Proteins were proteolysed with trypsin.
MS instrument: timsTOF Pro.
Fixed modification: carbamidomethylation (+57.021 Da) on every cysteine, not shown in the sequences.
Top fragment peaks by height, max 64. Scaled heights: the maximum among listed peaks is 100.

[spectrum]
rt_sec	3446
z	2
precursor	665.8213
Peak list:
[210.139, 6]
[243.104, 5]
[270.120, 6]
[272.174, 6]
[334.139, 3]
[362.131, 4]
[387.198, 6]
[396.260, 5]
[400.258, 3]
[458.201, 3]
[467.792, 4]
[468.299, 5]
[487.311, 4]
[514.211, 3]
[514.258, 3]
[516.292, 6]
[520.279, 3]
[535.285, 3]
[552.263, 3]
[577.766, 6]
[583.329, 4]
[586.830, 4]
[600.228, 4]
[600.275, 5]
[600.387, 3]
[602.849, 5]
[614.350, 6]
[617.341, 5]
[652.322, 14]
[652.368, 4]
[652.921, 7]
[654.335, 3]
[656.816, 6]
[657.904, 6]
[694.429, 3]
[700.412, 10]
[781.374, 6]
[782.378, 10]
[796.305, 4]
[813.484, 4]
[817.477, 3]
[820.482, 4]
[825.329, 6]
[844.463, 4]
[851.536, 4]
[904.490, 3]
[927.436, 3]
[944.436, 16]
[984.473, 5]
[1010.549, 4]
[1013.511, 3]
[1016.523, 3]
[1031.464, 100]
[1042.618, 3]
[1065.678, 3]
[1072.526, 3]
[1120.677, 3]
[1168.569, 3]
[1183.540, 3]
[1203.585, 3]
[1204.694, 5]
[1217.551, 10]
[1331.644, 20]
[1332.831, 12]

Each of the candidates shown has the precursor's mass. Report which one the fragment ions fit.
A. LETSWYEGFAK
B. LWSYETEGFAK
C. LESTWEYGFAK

The peptide is LWSYETEGFAK (B). Counting the matched b and y ions gives 1 for A, 6 for B and 1 for C.

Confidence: firm, 99%
Annotation:
652.32  y6
781.37  y7
944.44  y8
1031.46  y9
1217.55  y10
387.20  b3
600.28  y10-H2O^2
272.17  a2
656.82  precursor-H2O^2
334.14  EGF internal